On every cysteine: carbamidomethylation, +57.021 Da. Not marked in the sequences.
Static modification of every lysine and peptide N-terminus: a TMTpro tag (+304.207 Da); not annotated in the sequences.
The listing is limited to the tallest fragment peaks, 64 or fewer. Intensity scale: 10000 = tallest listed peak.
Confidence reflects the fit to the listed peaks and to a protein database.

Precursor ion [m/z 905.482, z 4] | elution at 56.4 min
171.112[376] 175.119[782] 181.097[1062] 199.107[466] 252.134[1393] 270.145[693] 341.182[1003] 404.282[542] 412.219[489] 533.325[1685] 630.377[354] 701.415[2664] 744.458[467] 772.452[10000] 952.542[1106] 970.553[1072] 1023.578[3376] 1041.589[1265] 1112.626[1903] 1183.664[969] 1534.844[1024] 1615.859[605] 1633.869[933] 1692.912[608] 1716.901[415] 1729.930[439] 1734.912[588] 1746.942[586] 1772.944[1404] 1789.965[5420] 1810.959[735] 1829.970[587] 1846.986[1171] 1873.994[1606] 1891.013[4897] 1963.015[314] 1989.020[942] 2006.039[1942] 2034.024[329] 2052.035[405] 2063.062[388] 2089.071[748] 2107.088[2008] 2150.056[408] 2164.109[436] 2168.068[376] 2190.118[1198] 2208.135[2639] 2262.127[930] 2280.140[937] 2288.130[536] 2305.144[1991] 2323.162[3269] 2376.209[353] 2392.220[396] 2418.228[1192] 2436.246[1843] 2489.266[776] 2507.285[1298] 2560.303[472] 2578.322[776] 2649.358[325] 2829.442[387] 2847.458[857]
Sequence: VEPAAPTAAALDTTDTPGTPAVTEQVRPRPER
Reliability: firm
Close rivals: none
PTMs: only the fixed ones
Theoretical neutral mass: 3617.8974 Da
Intensity explained: 86%
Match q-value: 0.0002
Precursor neutral mass: 3617.899 Da
Order taken from the database: P6-T7, G18-T19, P20-E31
Ion assignments: {"171.112": "int. AV", "175.119": "y1", "181.097": "int. PT-H2O", "199.107": "int. PT", "252.134": "int. APT-H2O", "270.145": "int. APT", "341.182": "int. AAPT", "404.282": "b1", "412.219": "int. PTAAA", "533.325": "b2", "630.377": "b3", "701.415": "b4", "744.458": "a5", "772.452": "b5", "952.542": "b7-H2O", "970.553": "b7", "1023.578": "b8-H2O", "1041.589": "b8", "1112.626": "b9", "1183.664": "b10", "1534.844": "y13", "1692.912": "y15", "1772.944": "y16-NH3", "1789.965": "y16", "1873.994": "y17-NH3", "1891.013": "y17", "1989.020": "y18-NH3", "2006.039": "y18", "2089.071": "y19-H2O", "2107.088": "y19", "2164.109": "b20-H2O", "2190.118": "y20-H2O", "2208.135": "y20", "2305.144": "y21-H2O", "2323.162": "y21", "2418.228": "y22-H2O", "2436.246": "y22", "2489.266": "y23-H2O", "2507.285": "y23", "2560.303": "y24-H2O", "2578.322": "y24", "2649.358": "y25", "2829.442": "y27-H2O", "2847.458": "y27"}

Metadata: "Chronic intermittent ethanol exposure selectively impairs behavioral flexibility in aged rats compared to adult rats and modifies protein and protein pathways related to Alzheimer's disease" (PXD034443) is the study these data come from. Species sampled: Rattus norvegicus. The sample: material: hippocampus; time: aged (70 weeks old at start); tmt mix: ethanol gavage and water gavage rats; fraction: 14. The peptides result from digestion with trypsin. What were the spectra measured on? Q Exactive HF.